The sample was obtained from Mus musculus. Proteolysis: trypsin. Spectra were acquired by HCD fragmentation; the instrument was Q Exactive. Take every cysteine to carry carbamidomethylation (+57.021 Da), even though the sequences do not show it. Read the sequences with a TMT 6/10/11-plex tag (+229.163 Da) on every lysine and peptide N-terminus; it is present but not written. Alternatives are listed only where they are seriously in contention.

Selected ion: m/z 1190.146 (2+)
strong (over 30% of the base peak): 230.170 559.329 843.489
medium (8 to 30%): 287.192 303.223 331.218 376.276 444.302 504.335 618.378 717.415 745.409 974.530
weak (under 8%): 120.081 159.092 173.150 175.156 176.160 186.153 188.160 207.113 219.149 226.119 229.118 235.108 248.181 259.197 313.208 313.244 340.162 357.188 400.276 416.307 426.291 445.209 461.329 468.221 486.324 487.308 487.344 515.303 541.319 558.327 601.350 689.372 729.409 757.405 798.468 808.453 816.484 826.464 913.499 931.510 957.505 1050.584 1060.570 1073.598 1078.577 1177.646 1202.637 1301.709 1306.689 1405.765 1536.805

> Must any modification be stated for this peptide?
No, there is none to report.

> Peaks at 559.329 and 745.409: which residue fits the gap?
Subtraction gives 186.080, which matches the residue mass of tryptophan (W) (186.079).

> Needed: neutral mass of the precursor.
Neutral mass = 2 × (m/z − 1.00728) = 2378.277 Da.

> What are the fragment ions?
376.276 → y1
504.335 → y2
618.378 → y3
843.489 → y5
974.530 → y6
1073.598 → y7
1202.637 → y8
1301.709 → y9
331.218 → b1
444.302 → b2
559.329 → b3
745.409 → b4
931.510 → b6
1078.577 → b7
1177.646 → b8
1306.689 → b9
1405.765 → b10
1536.805 → b11
486.324 → y2-H2O
487.308 → y2-NH3
601.350 → y3-NH3
729.409 → y4-NH3
957.505 → y6-NH3
426.291 → b2-H2O
541.319 → b3-H2O
826.464 → b5-H2O
913.499 → b6-H2O
1060.570 → b7-H2O
303.223 → a1
416.307 → a2
717.415 → a4
1050.584 → a7
207.113 → int(SF-CO)
226.119 → int(PQ)
229.118 → int(ID)
235.108 → int(SF)
340.162 → int(PQN)
468.221 → int(PQNQ)
120.081 → immonium F
159.092 → immonium W
230.170 → intact tag

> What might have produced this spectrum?
TIDWVSFVEVMPQNQK
Posterior probability: 99%

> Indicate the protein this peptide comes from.
ATP synthase peripheral stalk subunit d, mitochondrial (Atp5pd, Q9DCX2), residues 10 to 25.

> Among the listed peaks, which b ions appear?
b1, b2, b3, b4, b6, b7, b8, b9, b10 and b11.

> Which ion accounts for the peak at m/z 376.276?
At m/z 376.276: y1, corresponding to the last residue (K), charge 1+.

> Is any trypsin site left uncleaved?
None.